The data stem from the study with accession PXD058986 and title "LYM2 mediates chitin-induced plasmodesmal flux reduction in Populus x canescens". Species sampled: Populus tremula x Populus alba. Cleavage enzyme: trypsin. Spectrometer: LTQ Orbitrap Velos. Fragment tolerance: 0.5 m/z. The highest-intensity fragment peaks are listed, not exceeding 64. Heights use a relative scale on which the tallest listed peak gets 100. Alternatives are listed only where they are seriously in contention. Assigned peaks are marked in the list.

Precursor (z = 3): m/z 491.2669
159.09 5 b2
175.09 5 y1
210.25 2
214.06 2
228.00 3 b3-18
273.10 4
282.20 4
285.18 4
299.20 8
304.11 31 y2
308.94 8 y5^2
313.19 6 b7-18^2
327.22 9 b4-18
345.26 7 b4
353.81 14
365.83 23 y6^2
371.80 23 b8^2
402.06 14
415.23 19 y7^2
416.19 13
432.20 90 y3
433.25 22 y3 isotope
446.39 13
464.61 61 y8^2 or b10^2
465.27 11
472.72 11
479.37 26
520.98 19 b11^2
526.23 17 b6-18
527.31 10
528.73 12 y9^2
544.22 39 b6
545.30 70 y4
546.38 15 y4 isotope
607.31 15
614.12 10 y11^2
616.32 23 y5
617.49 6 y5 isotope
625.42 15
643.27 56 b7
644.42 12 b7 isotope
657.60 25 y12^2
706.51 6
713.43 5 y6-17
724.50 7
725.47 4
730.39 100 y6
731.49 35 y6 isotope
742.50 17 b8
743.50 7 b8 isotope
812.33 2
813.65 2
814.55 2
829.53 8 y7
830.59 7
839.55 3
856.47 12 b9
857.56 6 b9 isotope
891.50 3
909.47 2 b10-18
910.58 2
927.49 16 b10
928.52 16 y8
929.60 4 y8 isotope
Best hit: ASSVAQVVNALQER (high)
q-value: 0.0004; Measured neutral mass: 1470.779 Da